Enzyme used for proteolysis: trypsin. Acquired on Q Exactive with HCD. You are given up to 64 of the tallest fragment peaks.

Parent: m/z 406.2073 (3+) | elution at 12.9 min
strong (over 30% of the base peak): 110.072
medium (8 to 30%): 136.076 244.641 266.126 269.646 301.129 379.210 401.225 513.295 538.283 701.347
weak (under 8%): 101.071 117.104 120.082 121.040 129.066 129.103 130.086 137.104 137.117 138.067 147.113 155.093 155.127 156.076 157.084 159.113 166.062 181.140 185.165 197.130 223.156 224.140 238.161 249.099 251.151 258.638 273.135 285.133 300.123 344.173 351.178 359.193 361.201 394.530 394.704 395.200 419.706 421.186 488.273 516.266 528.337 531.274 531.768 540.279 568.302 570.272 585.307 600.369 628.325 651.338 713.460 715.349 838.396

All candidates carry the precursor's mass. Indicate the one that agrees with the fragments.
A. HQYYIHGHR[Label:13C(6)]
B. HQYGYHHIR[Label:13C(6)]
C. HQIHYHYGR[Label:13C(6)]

C
Matches among the b and y ions: 3 for A, 3 for B and 13 for C.

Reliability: almost certain
Peak identities: 101.071 = imm. Q, 110.072 = imm. H, 136.076 = imm. Y, 181.140 = y1+, 223.156 = int IH-CO, 238.161 = y2+, 249.099 = b2-NH3+, 251.151 = int IH, 258.638 = b4++, 266.126 = b2+, 269.646 = y4++, 273.135 = int HY-CO, 301.129 = int HY, 351.178 = y5++, 361.201 = b3-H2O+, 379.210 = b3+, 401.225 = y3+, 419.706 = y6++, 488.273 = a4+, 516.266 = b4+, 531.768 = y8-NH3++, 538.283 = y4+, 540.279 = y8++, 701.347 = y5+